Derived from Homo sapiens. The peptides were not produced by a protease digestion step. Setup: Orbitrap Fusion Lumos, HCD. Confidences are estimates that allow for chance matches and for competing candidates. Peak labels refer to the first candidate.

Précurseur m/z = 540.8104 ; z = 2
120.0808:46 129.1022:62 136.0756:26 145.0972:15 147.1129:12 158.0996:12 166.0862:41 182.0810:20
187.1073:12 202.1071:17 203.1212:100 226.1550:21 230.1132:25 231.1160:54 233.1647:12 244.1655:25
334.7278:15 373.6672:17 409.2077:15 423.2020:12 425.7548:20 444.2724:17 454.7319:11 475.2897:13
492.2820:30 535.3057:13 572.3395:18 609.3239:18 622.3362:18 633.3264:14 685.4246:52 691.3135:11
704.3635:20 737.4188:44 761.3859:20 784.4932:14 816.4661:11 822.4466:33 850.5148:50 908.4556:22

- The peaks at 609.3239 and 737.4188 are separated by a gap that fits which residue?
  The gap is 128.0949, which matches lysine (K), residue mass 128.0950.

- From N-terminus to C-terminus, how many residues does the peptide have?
  The peptide is 9 residues long.

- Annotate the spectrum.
  immonium F at 120.0808; y1 at 166.0862; a2 at 203.1212; b2 at 231.1160; y7^2+ at 425.7548; y8^2+ at 475.2897; y5 at 609.3239; y6 at 737.4188; b7 at 816.4661

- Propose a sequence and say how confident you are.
  MVIKEKSVF (confidence 0.99)

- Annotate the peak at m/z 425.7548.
  m/z: 425.7548 | Ion: y7^2+ | Description: the last 7 residues (IKEKSVF), charge 2+